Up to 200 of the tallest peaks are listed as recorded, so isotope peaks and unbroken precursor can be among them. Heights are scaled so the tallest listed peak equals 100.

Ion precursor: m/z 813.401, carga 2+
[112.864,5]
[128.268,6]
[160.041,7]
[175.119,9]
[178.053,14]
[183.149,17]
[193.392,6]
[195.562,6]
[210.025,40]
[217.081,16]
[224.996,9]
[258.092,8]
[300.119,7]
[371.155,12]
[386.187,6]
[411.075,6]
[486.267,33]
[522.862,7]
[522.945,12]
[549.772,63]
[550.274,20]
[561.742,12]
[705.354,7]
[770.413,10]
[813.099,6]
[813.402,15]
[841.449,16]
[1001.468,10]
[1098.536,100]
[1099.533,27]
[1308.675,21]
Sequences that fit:
1) SETPLPC[Carbamidomethyl]AGNIPVDR: 0.99
Modifications: carbamidomethylation on C7; Calculated monoisotopic mass: 1624.7879 Da; Explained intensity: 68%; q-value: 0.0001; Residues the ladder does not order: S1-E2, P4-L5, G9-I11, P12-D14
Ion assignments:
- y1, 175.119
- y4, 486.267
- y7, 770.413
- y8, 841.449
- y9, 1001.468
- y10, 1098.536
- y10²⁺, 549.772
- y12, 1308.675
- y13²⁺, 705.354
- b2, 217.081
- b3-H2O, 300.119
- prec²⁺, 813.402
- int(PC[Carbamidomethyl]), 258.092
- y10²⁺ iso1, 550.274
- y10 iso1, 1099.533

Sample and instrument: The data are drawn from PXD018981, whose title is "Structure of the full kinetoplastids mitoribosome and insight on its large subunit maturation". Species listed for the study: Leishmania tarentolae and Trypanosoma cruzi cruzi. The proteins had been digested by trypsin. The spectra were recorded on Q Exactive.